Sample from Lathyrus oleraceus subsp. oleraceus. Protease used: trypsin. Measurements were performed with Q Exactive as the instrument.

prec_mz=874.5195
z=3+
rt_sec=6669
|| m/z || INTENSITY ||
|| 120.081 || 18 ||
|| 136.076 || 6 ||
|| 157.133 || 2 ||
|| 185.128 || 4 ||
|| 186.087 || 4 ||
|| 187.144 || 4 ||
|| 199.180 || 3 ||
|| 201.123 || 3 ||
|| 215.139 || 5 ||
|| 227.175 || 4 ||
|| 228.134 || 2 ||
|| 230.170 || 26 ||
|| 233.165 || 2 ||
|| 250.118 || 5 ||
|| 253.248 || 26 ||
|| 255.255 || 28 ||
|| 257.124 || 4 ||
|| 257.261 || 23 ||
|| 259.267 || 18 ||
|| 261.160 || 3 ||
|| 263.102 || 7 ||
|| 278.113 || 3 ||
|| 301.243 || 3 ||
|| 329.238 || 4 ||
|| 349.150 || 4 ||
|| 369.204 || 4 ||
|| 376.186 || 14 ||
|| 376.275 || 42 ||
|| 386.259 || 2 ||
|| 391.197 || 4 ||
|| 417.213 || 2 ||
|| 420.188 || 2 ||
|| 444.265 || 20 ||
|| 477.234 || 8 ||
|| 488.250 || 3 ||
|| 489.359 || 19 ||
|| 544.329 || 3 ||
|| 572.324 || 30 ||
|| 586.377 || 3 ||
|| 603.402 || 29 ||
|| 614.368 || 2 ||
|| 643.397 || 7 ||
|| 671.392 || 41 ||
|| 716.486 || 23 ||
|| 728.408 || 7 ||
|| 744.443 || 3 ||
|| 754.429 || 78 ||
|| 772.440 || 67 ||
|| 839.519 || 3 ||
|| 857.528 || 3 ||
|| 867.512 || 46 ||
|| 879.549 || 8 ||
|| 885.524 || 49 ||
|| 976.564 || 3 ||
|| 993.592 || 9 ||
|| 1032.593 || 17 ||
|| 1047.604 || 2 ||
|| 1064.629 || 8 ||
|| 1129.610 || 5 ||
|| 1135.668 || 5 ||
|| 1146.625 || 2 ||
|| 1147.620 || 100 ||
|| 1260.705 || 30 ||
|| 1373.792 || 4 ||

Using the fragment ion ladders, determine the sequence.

With m/z 874.5195 and charge 3+, the precursor has a neutral mass of 2620.537 Da.

y ladder (C-terminus first), start = water + proton (19.018):
y1 376.275: +357.257 = K(+229.16)
y2 489.359: +113.084 = L/I
y3 603.402: +114.043 = N
y4 716.486: +113.084 = L/I
y5 879.549: +163.063 = Y
y6 993.592: +114.043 = N
y7 1064.629: +71.037 = A
y8 1135.668: +71.039 = A
MH+ minus the last y ion: 1485.88 = an unassigned stretch

Series: b; read from: N-terminus; start: a proton (1.007):
b1 329.238: +328.231 = V with the terminal +229.16
b2 444.265: +115.027 = D
b3 572.324: +128.059 = Q
b4 671.392: +99.068 = V
b5 772.440: +101.048 = T
b6 885.524: +113.084 = L/I
b7 1032.593: +147.069 = F
b8 1147.620: +115.027 = D
b9 1260.705: +113.085 = L/I
b10 1373.792: +113.087 = L/I

Across the two ladders, b 1373.792 to the complement of y 1135.668: 113.09 = L/I

The peptide in the match is [+229.1629]-VDQVTLFDLILAANYLNIK[+229.1629], at 2620.525 Da by calculation. The ladders do not distinguish L from I.

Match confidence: 99%
Fragment ions: y1 = 376.275 | y2 = 489.359 | y3 = 603.402 | y4 = 716.486 | y5 = 879.549 | y6 = 993.592 | y7 = 1064.629 | y8 = 1135.668 | b1 = 329.238 | b2 = 444.265 | b3 = 572.324 | b4 = 671.392 | b5 = 772.440 | b6 = 885.524 | b7 = 1032.593 | b8 = 1147.620 | b9 = 1260.705 | b10 = 1373.792 | y3-NH3 = 586.377 | y6-NH3 = 976.564 | y7-NH3 = 1047.604 | b5-H2O = 754.429 | b6-H2O = 867.512 | b8-H2O = 1129.610 | a1 = 301.243 | a3 = 544.329 | a4 = 643.397 | a5 = 744.443 | a6 = 857.528 | internal LA-CO = 157.133 | internal LA = 185.128 | internal AN = 186.087 | internal TL-CO = 187.144 | internal LI-CO = 199.180 | internal VT = 201.123 | internal TL = 215.139 | internal LI = 227.175 | internal QV = 228.134 | internal LF-CO = 233.165 | internal NY-CO = 250.118 | internal AAN = 257.124 | internal LF = 261.160 | internal FD = 263.102 | internal NY = 278.113 | internal ANY = 349.150 | internal LFD = 376.186 | internal NYL = 391.197 | internal AANY = 420.188 | internal TLFD = 477.234 | F immonium = 120.081 | Y immonium = 136.076 | whole tag = 230.170